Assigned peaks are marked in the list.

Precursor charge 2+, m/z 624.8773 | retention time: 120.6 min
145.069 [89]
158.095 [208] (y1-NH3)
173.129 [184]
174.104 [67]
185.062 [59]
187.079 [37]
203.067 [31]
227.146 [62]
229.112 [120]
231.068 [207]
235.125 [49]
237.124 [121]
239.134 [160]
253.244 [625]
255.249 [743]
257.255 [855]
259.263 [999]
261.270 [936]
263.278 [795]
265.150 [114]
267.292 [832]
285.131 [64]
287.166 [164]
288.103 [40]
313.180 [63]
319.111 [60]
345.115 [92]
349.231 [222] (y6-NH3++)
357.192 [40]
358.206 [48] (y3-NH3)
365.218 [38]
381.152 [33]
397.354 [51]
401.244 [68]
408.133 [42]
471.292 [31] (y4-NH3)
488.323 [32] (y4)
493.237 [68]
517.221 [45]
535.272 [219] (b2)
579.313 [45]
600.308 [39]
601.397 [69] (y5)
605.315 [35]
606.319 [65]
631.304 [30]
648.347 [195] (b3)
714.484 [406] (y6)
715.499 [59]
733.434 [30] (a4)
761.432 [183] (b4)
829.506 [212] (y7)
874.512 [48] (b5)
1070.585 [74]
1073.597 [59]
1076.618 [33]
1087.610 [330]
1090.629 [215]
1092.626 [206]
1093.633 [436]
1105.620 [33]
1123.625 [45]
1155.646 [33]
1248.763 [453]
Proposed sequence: [TMTpro]-DDLILSLR
Chance of being right: 0.50
Could also be: [TMTpro]-DDLLLSIR (0.50)
The sequence fits with Ile and with Leu.
Precursor neutral mass: 1247.740 Da

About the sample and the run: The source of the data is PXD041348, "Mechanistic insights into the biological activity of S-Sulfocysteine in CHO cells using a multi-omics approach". This one is from Cricetulus griseus. Proteins were proteolysed with trypsin. The instrument in this experiment was timsTOF Pro.